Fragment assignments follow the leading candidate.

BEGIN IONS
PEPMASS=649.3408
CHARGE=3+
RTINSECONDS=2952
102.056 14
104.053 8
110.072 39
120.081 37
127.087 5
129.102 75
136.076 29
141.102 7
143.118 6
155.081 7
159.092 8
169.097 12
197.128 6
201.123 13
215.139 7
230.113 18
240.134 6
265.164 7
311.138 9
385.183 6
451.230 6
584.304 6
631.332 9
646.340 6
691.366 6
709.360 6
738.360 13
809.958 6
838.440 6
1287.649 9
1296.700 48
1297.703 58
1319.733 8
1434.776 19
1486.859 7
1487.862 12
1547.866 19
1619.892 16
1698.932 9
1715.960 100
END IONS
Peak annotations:
  230.113 y2
  691.366 y6
  1319.733 y11
  1434.776 y12
  1547.866 y13
  809.958 y14²⁺
  1715.960 y15
  1698.932 y15-NH3
  136.076 Imm-Y
Proposed peptide: DDPAIDVC[Carbamidomethyl]KKLLGKYPN (prob. 0.90)
Modifications: carbamidomethylation on C8 | Molecular formula: C86H140N22O27S | Precursor error: +1.4 ppm | Intensity explained: 31% | Bond coverage: 7 of 16 | Protein: Ceramide glucosyltransferase (UGCG, Q16739) | Position in protein: 91-107 | Organism: Homo sapiens

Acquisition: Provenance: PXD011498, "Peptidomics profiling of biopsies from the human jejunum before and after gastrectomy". The sample was taken from Homo sapiens. Experimental condition: material: jejunum biopsy tissue; extract: peptides, guanidine HCl homogenate, acetonitrile precipitation, HLB solid phase extraction, reduced and alkylated. Prep note: protease digestion skipped. The measurements were made on Q Exactive.